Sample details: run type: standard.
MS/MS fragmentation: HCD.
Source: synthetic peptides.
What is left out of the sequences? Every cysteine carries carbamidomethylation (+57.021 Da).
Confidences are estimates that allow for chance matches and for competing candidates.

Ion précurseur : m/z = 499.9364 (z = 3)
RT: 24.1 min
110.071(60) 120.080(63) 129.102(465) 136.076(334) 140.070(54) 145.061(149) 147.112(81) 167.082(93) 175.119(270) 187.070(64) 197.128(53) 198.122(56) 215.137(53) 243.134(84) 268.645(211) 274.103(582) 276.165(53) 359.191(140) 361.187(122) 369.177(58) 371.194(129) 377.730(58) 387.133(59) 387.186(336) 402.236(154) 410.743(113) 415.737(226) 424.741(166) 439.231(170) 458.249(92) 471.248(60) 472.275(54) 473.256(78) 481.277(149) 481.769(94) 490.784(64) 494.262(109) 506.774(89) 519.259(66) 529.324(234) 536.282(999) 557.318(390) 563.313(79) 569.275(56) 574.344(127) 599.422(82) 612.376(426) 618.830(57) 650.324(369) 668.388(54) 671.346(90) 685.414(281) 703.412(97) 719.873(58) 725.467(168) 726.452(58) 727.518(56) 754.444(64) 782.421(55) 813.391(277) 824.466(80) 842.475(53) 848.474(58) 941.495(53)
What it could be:
* RPFGVKYNPYTR | 0.99
Molecular formula: C70H104N20O17
Monoisotopic mass: 1496.7888 Da
Intensity explained: 50%
Bond coverage: 9 of 11
Measured neutral mass: 1496.787 Da
Fragment annotation: y4+ = 536.282, b5+ = 557.318, y5+ = 650.324, imm(Y) = 136.076, b6+ = 685.414, y6+ = 813.391, y1+ = 175.119, a5+ = 529.324, b7-H2O++ = 415.737, y4++ = 268.645, y3+ = 439.231, b7++ = 424.741, precursor-NH3+++ = 494.262, b8++ = 481.769, b4+ = 458.249, y11++ = 671.346, b8-NH3++ = 473.256, y4-NH3+ = 519.259, imm(F) = 120.080, y7++ = 471.248, b7+ = 848.474, b6-NH3+ = 668.388, y7+ = 941.495, y2+ = 276.165